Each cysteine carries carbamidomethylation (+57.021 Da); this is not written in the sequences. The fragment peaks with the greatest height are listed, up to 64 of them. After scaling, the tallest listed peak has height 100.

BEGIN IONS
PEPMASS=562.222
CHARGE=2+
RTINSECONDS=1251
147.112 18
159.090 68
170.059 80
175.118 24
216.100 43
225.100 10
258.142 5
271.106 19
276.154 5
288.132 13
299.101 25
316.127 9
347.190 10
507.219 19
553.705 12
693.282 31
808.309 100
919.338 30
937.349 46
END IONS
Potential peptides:
* WEN(+0.98)GECAQ(+0.98)K [secure, 99%]
Formula: C46H66N12O19S
Theoretical neutral mass: 1122.4288 Da
Share of listed intensity explained: 65%
Backbone bonds with an ion: 7 of 8
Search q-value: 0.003
Source protein: Beta-lactoglobulin (LGB, P02754)
Residues: 77-85
Residues the ladder does not order: G4-E5
Ions assigned:
ion	m/z
y1+	147.112
y2+	276.154
y3+	347.190
y4+	507.219
y6+	693.282
y7+	808.309
y8+	937.349
b2+	316.127
y2-H2O+	258.142
y8-H2O+	919.338
a2+	288.132
precursor-NH3++	553.705
imm. W	159.090

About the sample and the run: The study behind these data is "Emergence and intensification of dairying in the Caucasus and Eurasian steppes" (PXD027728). Source organism: Homo sapiens. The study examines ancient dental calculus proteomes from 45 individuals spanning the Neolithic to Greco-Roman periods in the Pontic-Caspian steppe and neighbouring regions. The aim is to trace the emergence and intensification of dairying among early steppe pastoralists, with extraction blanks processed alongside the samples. The sample: material: dental calculus. The protease used was trypsin. Acquisition instrument: Q Exactive.